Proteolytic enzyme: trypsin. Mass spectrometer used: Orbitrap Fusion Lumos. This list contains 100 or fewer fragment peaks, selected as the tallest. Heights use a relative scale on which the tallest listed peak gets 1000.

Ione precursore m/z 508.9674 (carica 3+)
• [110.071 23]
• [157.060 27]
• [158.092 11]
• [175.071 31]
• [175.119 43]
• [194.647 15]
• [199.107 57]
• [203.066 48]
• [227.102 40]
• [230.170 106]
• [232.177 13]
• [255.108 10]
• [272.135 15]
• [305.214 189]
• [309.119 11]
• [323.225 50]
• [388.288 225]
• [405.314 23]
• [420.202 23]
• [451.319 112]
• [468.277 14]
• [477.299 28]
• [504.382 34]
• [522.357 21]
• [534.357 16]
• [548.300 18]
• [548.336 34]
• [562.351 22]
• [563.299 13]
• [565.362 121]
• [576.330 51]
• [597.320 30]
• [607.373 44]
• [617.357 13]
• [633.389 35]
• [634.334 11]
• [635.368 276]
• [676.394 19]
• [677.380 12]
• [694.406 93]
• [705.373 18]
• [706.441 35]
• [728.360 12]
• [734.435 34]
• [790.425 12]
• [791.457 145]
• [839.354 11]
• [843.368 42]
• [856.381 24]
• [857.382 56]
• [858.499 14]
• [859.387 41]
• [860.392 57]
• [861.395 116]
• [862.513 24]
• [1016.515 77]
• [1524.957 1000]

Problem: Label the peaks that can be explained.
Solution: 451.319 = y(1) +K[+304.2071]; 565.362 = y(2) +N; 694.406 = y(3) +E; 791.457 = y(4) +P; 203.066 = b(2) +SD; 635.368 = b(3) +K[+304.2071]; 734.435 = b(4) +V; 548.336 = y(2)-NH3; 676.394 = y(3)-H2O; 677.380 = y(3)-NH3; 617.357 = b(3)-H2O; 175.071 = a(2); 607.373 = a(3); 706.441 = a(4); 305.214 = tag ion

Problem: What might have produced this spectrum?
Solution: SDK[+304.2071]VPENK[+304.2071]
Reliability: 0.99

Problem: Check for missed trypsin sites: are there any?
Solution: The chain stayed uncut after K3, which makes 1.

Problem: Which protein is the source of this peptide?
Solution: Coatomer subunit gamma-2 (Copg2, Q9QXK3), residues 813 to 820; it is shared, with other genes numbering 1.

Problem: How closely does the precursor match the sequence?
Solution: theoretical_mz=508.9674; error=-0.1 ppm.

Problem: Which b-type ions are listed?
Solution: b2, b3 and b4.